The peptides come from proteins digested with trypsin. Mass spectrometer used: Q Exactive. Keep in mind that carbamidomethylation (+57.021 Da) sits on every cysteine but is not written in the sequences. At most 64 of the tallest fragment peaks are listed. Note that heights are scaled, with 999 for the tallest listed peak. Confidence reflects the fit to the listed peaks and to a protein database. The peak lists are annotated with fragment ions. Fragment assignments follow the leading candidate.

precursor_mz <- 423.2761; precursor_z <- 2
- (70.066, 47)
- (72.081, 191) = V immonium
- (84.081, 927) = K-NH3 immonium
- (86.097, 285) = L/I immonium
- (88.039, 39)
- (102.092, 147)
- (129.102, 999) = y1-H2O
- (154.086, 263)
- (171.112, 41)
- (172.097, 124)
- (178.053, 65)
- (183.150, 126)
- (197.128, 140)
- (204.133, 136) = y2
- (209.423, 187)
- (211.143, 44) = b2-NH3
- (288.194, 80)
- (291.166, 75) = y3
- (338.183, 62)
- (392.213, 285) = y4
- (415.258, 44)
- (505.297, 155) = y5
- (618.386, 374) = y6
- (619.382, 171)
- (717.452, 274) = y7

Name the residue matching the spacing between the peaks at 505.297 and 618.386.
The separation is 113.089, consistent with leucine or isoleucine (L/I) at residue mass 113.084.

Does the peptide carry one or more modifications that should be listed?
Nope.

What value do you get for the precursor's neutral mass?
A neutral mass of 844.538 Da follows from (m/z − 1.00728) × 2.

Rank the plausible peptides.
KVLLTSGK, probability 99%